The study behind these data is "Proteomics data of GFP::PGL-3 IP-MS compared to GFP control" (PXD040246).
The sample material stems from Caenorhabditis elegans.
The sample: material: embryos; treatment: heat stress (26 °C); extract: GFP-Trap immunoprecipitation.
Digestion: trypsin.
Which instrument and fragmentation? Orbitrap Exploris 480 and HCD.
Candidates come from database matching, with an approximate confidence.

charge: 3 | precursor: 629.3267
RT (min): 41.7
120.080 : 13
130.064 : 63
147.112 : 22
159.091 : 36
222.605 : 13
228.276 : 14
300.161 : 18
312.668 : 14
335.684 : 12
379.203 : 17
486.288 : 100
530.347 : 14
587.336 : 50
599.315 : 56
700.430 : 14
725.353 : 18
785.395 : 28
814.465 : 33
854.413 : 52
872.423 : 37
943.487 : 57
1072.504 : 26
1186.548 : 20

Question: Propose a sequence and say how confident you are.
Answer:
* LRDVDWSAENLTPIEK (0.99)

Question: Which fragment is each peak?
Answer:
- y1, 147.112
- immonium W, 159.091
- b5++, 300.161
- y4, 486.288
- y5, 587.336
- b5, 599.315
- y6, 700.430
- b6, 785.395
- y7, 814.465
- b7-H2O, 854.413
- b7, 872.423
- p++, 943.487
- b9, 1072.504
- b10, 1186.548